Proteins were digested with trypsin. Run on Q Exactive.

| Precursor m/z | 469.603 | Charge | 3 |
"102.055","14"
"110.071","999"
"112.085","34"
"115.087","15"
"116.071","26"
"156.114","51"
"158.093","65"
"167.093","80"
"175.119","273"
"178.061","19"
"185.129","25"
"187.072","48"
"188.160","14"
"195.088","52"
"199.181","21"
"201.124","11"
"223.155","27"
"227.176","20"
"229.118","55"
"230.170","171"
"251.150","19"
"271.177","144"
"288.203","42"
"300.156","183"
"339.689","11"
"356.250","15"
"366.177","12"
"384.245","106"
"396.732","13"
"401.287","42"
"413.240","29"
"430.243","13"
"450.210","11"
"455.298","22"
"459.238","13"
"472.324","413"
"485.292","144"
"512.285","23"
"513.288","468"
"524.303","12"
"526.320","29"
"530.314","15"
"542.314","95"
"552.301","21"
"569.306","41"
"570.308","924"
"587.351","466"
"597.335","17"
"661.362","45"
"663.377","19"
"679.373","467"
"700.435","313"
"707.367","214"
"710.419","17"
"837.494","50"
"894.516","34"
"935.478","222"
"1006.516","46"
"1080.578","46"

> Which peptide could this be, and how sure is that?
  (tmt)-PGEGHLDALLR, 99%

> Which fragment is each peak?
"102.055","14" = imm(E)
"110.071","999" = imm(H)
"112.085","34" = none
"115.087","15" = none
"116.071","26" = none
"156.114","51" = none
"158.093","65" = y1-NH3
"167.093","80" = int GH-CO
"175.119","273" = y1
"178.061","19" = none
"185.129","25" = int AL
"187.072","48" = int GE
"188.160","14" = none
"195.088","52" = int GH
"199.181","21" = int LL-CO
"201.124","11" = int LD-CO
"223.155","27" = int HL-CO
"227.176","20" = int LL
"229.118","55" = int LD
"230.170","171" = cleaved tag
"251.150","19" = int HL
"271.177","144" = y2-NH3
"288.203","42" = y2
"300.156","183" = int LDA
"339.689","11" = none
"356.250","15" = a2
"366.177","12" = int HLD
"384.245","106" = b2
"396.732","13" = none
"401.287","42" = y3
"413.240","29" = int LDAL
"430.243","13" = none
"450.210","11" = none
"455.298","22" = y4-NH3
"459.238","13" = b7-H2O^2+
"472.324","413" = y4
"485.292","144" = a3
"512.285","23" = y9^2+
"513.288","468" = b3
"524.303","12" = none
"526.320","29" = none
"530.314","15" = none
"542.314","95" = a4
"552.301","21" = b4-H2O
"569.306","41" = none
"570.308","924" = b4
"587.351","466" = y5
"597.335","17" = none
"661.362","45" = none
"663.377","19" = none
"679.373","467" = a5
"700.435","313" = y6
"707.367","214" = b5
"710.419","17" = none
"837.494","50" = y7
"894.516","34" = y8
"935.478","222" = b7
"1006.516","46" = b8
"1080.578","46" = y10

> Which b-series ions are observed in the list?
b2, b3, b4, b5, b7 and b8.

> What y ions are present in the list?
y1, y2, y3, y4, y5, y6, y7, y8, y9 and y10.

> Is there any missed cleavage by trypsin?
Missed cleavages: none.

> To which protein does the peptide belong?
Puromycin-sensitive aminopeptidase (NPEPPS, P55786), residues 696 to 706.